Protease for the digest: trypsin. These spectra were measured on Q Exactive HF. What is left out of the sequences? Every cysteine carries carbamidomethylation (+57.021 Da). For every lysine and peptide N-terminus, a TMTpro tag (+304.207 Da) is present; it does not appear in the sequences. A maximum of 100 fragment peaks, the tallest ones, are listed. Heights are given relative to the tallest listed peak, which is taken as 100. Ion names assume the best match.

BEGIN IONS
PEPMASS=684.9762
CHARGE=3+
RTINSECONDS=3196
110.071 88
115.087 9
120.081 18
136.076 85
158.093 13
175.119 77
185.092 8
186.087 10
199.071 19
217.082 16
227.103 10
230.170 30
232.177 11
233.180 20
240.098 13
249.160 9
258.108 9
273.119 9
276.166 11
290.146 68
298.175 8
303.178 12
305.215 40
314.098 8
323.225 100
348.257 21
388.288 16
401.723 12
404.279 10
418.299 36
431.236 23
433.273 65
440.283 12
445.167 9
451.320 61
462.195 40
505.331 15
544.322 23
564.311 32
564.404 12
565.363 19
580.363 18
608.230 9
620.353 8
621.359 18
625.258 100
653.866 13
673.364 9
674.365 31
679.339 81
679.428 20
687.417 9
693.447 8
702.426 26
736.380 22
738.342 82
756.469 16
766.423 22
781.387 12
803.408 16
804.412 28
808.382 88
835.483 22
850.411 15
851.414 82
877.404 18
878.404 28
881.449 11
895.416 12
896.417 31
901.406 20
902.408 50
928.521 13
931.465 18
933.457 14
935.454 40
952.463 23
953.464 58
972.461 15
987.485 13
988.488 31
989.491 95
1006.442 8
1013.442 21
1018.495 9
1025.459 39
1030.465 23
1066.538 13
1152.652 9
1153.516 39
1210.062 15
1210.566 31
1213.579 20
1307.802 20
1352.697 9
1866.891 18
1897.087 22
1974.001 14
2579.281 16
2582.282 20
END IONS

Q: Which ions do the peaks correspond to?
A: 175.119 = y1 +R, 290.146 = y2 +D, 462.195 = y4 +GD, 625.258 = y5 +Y, 738.342 = y6 +L, 901.406 = y7 +Y, 433.273 = b1 +Q, 564.311 = b2 +M, 679.339 = b3 +D, 808.382 = b4 +E, 895.416 = b5 +S, 158.093 = y1-NH3, 273.119 = y2-NH3, 445.167 = y4-NH3, 608.230 = y5-NH3, 877.404 = b5-H2O, 1006.442 = b6-H2O, 136.076 = Imm-Y, 305.215 = cleaved tag

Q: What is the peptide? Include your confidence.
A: QMDESEQYLYGDDR (confidence 0.99)

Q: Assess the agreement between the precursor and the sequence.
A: m/z calculated: 684.9762. Resulting error: 0.0 ppm.